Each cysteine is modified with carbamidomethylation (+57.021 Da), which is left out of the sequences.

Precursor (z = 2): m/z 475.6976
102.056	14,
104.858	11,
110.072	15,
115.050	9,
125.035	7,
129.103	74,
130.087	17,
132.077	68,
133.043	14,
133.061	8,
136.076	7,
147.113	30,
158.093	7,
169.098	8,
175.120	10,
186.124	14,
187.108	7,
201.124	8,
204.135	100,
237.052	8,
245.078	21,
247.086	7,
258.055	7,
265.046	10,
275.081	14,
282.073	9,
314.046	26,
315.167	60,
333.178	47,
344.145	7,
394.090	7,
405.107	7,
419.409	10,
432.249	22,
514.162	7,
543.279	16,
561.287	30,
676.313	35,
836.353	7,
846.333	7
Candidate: NCDEVEGK [very strong]
Calculated monoisotopic mass: 949.3811 Da
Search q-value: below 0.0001
Neutral mass: 949.381 Da
Fragment ions:
  147.113 y1
  204.135 y2
  333.178 y3
  432.249 y4
  561.287 y5
  676.313 y6
  836.353 y7
  275.081 b2
  129.103 y1-H2O
  130.087 y1-NH3
  186.124 y2-H2O
  187.108 y2-NH3
  315.167 y3-H2O
  543.279 y5-H2O
  258.055 b2-NH3
  247.086 a2
  245.078 internal-DE
  344.145 internal-DEV
  405.107 internal-CDE
  102.056 immonium E
  133.043 immonium C(cam)

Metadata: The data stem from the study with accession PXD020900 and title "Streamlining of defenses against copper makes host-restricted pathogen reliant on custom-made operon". The sample material stems from Bordetella bronchiseptica. Digested with trypsin. Instrument = Q Exactive.